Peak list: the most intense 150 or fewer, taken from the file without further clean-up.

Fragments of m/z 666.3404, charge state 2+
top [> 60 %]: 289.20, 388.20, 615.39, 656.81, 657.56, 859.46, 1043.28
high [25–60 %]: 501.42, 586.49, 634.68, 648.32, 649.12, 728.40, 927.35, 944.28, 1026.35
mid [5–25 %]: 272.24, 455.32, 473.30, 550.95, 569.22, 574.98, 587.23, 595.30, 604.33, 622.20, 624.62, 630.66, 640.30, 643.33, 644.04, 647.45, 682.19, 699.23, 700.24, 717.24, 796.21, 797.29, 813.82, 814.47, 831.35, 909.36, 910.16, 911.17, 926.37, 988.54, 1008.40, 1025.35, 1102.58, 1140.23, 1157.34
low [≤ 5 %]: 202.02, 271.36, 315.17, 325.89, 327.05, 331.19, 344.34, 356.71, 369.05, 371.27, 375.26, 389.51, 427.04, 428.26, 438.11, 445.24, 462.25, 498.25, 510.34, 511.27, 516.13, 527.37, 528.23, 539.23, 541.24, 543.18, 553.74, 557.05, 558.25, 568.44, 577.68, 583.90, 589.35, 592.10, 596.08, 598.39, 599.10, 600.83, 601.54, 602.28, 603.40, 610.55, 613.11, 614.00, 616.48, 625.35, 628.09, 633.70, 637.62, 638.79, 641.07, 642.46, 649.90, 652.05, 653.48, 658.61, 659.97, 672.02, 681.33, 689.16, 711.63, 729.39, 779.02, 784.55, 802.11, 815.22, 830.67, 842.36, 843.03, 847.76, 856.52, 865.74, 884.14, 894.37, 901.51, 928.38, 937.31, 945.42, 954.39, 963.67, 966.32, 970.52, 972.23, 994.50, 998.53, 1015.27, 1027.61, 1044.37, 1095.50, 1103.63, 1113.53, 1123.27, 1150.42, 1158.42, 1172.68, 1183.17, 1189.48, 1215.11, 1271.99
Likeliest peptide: AASNEMLNLVNR, 99%
Calculated monoisotopic mass: 1330.6663 Da
Error: -0.1 ppm
Backbone bonds with an ion: 11 of 11
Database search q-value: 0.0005
Protein's organism: Nephila pilipes
Peak assignments: y2 +NR at 289.20 | y3 +V at 388.20 | y4 +L at 501.42 | y5 +N at 615.39 | y6 +L at 728.40 | y7 +M at 859.46 | y8 +E at 988.54 | y9 +N at 1102.58 | y10 +S at 1189.48 | y10^2+ at 595.30 | y11^2+ +A at 630.66 | b5 at 473.30 | b6 +M at 604.33 | b7 +L at 717.24 | b8 +N at 831.35 | b9 +L at 944.28 | b10 +V at 1043.28 | b11 +N at 1157.34 | y2-17 at 272.24 | y5-17 at 598.39 | y7-17 at 842.36 | b6-17 at 587.23 | b7-18 at 699.23 | b7-17 at 700.24 | b8-17 at 814.47 | b9-18 at 926.37 | b10-18 at 1025.35 | prec-18^2+ at 657.56 | y5 iso1 at 616.48 | y6 iso1 at 729.39 | b9 iso1 at 945.42 | b10 iso1 at 1044.37 | y9 iso1 at 1103.63 | b11 iso1 at 1158.42

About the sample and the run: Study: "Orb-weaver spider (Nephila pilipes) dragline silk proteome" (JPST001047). Species: Nephila pilipes. Experimental condition: material: dragline silk. Protein digestion was performed with trypsin. Acquisition was done on LTQ Orbitrap. The fragment scans are low resolution (about ±0.5 m/z).